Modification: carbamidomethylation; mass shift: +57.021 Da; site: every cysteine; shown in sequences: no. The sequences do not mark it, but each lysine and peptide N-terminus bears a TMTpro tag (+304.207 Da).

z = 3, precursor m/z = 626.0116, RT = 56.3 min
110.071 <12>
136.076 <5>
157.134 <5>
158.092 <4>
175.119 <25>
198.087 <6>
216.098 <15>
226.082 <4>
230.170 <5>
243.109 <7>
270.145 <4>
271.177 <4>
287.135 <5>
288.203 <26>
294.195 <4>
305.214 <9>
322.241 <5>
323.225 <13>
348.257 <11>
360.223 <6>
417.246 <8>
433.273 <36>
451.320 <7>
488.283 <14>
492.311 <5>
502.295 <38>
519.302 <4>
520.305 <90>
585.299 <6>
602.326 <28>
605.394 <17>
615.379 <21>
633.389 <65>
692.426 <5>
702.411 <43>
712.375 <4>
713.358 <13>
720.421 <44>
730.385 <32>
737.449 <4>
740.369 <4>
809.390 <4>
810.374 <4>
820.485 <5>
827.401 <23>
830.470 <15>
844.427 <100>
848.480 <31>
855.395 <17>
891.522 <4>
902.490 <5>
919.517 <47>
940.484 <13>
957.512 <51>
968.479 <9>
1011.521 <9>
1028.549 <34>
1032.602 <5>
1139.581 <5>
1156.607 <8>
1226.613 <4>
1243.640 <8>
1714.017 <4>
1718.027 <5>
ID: QSLSQALNQNAELR
How sure: 99%
PTMs: only the fixed ones
Mass error: -0.3 ppm
Organism: Rattus norvegicus
Peak annotations: 175.119: y1; 288.203: y2; 417.246: y3; 488.283: y4; 602.326: y5; 730.385: y6; 844.427: y7; 957.512: y8; 1028.549: y9; 1156.607: y10; 1243.640: y11; 433.273: b1; 520.305: b2; 633.389: b3; 720.421: b4; 848.480: b5; 919.517: b6; 1032.602: b7; 158.092: y1-17; 271.177: y2-17; 585.299: y5-17; 712.375: y6-18; 713.358: y6-17; 827.401: y7-17; 940.484: y8-17; 1011.521: y9-17; 1139.581: y10-17; 1226.613: y11-17; 502.295: b2-18; 615.379: b3-18; 702.411: b4-18; 830.470: b5-18; 902.490: b6-17; 492.311: a2; 605.394: a3; 692.426: a4; 820.485: a5; 891.522: a6; 198.087: internal SQ-18; 216.098: internal SQ; 243.109: internal NQ; 287.135: internal SQA; 305.214: cleaved tag

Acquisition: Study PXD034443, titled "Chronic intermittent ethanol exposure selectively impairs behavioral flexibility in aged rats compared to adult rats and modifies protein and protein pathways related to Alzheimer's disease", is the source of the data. Species sampled: Rattus norvegicus. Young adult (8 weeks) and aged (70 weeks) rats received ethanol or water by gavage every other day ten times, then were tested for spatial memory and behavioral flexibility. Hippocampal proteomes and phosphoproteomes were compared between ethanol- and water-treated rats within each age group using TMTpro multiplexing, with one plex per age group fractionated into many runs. Experimental condition: material: hippocampus; time: aged (70 weeks old at start); tmt mix: ethanol gavage and water gavage rats; fraction: 1. Proteins were subjected to digestion with trypsin. MS used: Q Exactive HF.